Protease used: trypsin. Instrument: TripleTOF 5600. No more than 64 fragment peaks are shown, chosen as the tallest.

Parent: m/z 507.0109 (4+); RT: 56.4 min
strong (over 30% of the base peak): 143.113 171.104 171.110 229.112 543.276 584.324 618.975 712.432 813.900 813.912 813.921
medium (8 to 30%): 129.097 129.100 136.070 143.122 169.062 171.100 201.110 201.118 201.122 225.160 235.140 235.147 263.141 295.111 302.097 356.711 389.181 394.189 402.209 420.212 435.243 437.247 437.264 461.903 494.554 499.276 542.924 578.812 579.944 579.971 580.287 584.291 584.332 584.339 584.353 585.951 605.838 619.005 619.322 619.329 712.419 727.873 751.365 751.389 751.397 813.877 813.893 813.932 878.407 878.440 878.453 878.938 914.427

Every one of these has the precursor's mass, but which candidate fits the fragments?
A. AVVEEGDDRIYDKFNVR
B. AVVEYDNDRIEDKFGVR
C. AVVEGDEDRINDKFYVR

Result: C, AVVEGDEDRINDKFYVR.

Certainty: firm, 99%
Labelled peaks:
  437.247 y_3
  584.324 y_4
  712.419 y_5
  356.711 y_5++
  605.838 y_9++
  727.873 y_11++
  813.900 y_13++
  542.924 y_13+++
  878.407 y_14++
  585.951 y_14+++
  618.975 y_15+++
  171.110 b_2
  302.097 internal EGD